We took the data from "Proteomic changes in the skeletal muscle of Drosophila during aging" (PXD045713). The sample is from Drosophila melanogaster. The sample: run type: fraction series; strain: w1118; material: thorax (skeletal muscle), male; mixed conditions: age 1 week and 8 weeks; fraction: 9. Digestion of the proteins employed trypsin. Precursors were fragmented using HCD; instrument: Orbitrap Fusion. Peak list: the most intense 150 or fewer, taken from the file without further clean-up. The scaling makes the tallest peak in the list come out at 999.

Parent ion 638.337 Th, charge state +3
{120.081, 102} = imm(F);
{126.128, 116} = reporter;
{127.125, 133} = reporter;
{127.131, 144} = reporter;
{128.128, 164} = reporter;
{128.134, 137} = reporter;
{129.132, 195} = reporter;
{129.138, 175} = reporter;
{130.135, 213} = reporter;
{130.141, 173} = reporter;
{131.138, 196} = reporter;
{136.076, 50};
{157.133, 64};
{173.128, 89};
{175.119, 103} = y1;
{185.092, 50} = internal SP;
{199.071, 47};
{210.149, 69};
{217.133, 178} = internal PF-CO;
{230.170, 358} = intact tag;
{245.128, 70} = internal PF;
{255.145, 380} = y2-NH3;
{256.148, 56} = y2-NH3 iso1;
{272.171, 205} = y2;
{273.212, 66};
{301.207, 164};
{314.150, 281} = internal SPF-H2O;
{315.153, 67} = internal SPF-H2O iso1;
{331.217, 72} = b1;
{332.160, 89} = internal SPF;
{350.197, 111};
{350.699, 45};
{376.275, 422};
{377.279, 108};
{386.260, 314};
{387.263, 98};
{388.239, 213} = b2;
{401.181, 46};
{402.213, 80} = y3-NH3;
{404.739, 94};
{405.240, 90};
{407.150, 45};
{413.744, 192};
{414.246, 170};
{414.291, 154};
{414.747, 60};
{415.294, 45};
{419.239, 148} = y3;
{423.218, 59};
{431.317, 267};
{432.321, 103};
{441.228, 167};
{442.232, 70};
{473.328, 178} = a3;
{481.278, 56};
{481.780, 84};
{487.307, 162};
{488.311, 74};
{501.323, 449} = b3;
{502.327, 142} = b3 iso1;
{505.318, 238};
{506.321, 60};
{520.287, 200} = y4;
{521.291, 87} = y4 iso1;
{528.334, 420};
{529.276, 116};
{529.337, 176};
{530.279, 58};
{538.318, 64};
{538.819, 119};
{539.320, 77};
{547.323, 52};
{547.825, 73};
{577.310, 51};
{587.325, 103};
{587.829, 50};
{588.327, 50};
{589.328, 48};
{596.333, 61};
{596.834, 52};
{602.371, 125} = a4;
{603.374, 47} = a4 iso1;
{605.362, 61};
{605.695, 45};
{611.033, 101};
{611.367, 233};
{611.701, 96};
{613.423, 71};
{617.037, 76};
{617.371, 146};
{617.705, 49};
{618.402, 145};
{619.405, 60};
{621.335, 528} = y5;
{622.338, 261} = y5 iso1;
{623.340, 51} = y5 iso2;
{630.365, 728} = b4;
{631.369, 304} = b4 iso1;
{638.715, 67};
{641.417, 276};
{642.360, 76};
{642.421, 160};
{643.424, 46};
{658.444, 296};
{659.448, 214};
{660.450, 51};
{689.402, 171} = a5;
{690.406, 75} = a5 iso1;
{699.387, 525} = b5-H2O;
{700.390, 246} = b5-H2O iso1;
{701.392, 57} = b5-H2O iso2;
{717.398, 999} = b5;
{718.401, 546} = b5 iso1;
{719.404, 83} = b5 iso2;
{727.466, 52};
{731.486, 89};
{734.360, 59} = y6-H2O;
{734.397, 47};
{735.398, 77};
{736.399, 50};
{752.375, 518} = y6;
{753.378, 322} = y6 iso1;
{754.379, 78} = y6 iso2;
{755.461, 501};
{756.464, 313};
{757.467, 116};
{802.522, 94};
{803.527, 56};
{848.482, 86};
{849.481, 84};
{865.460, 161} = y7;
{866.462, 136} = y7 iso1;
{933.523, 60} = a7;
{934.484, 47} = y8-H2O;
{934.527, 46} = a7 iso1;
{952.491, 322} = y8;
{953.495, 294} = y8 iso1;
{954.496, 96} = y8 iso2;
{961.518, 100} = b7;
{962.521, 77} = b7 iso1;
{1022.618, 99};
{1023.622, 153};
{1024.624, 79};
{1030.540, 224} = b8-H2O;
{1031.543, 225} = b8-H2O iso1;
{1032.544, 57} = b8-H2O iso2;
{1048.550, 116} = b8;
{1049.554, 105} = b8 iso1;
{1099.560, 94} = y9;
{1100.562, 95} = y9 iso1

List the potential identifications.
(tmt)-TGIESPFSLMTTFPR
Certainty: 0.99
Alternative assignments: -

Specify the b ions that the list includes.
b1, b2, b3, b4, b5, b7 and b8.